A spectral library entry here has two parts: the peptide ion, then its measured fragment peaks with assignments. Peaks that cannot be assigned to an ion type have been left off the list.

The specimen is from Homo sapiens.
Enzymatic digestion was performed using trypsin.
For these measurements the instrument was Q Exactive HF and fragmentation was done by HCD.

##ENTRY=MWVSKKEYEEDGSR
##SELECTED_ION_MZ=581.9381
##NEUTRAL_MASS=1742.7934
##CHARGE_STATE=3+
136.076 -> I=34 [imm. Y]; 175.119 -> I=58 [y1];
290.132 -> I=72 [a2]; 318.128 -> I=59 [b2];
319.170 -> I=43 [y3]; 563.238 -> I=41 [y5];
664.305 -> I=63 [y11(2+)]; 713.843 -> I=100 [y12(2+)];
806.884 -> I=36 [y13(2+)]; 855.343 -> I=44 [y7];
984.391 -> I=43 [y8]
Certainty: 0.99

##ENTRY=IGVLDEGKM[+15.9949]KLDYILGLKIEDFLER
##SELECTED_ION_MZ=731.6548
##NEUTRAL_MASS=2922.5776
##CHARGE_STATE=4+
201.123 -> I=29 [int. LD-28]; 215.140 -> I=20 [int. IE-28];
227.176 -> I=18 [int. IL]; 229.119 -> I=14 [int. LD];
243.134 -> I=18 [int. IE]; 245.076 -> I=14 [int. DE];
270.182 -> I=44 [b3]; 525.284 -> I=17 [y8(2+)];
564.315 -> I=58 [y4]; 610.334 -> I=24 [y10(2+)];
658.339 -> I=15 [b12(2+)]; 666.880 -> I=31 [y11(2+)];
679.340 -> I=39 [y5]; 766.428 -> I=16 [y19(3+)];
796.427 -> I=17 [b14(2+)]; 804.953 -> I=27 [y13(2+)];
808.381 -> I=75 [y6]; 809.431 -> I=31 [y20(3+)];
847.778 -> I=63 [y21(3+)]; 862.472 -> I=33 [y14(2+)];
881.470 -> I=25 [b16(2+)]; 885.467 -> I=41 [y22(3+)];
918.487 -> I=21 [y23(3+)]; 919.003 -> I=24 [y15(2+)];
921.470 -> I=100 [y7]; 937.508 -> I=80 [y24(3+)];
1049.566 -> I=31 [y8]; 1162.630 -> I=17 [y9];
1219.660 -> I=42 [y10]; 1332.740 -> I=25 [y11]
Certainty: 0.99